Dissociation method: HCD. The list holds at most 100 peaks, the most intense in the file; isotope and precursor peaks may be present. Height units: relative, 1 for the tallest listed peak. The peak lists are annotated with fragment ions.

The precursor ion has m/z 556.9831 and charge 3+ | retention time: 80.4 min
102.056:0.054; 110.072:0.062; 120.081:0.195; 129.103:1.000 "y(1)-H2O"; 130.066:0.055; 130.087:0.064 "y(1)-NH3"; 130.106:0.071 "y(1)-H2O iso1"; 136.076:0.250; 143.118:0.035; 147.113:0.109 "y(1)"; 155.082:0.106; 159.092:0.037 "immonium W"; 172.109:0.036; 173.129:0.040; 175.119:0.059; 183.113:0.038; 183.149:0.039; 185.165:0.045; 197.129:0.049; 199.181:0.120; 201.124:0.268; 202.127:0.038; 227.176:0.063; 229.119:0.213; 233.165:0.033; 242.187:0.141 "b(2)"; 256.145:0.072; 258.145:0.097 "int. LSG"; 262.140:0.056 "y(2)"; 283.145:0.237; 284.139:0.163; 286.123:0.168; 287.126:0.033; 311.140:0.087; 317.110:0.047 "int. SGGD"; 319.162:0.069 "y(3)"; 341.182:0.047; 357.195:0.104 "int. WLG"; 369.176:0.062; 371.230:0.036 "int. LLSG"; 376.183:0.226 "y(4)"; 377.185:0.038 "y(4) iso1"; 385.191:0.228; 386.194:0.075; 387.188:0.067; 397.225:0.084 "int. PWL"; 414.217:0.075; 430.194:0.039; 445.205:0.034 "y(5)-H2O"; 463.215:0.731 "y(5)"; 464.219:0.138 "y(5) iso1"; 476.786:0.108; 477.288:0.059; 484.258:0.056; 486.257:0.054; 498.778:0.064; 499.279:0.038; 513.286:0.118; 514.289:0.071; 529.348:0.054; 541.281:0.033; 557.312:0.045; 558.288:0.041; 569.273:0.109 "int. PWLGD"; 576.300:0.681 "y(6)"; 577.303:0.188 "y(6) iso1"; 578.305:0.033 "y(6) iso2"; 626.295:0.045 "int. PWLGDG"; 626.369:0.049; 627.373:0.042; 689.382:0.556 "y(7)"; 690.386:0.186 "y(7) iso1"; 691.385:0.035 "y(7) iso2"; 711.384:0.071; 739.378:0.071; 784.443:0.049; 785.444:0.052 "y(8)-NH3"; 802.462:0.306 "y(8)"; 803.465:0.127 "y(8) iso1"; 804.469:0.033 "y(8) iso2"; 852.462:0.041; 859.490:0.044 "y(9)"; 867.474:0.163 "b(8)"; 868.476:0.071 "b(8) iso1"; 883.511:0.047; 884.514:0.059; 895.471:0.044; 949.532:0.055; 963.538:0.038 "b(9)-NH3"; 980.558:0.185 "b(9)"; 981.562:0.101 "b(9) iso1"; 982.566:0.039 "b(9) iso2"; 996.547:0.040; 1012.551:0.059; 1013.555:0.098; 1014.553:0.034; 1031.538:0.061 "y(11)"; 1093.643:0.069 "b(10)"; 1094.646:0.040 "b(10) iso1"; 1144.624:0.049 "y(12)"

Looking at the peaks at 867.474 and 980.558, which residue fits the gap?
For a gap of 113.084, the match is leucine or isoleucine (L/I), with residue mass 113.084.

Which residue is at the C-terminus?
K, that is, lysine.

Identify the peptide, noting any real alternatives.
LKPWLGDGLLLSGGDK
Chance of being right: 0.99
Not ruled out: none found

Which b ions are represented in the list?
b2, b8, b9 and b10.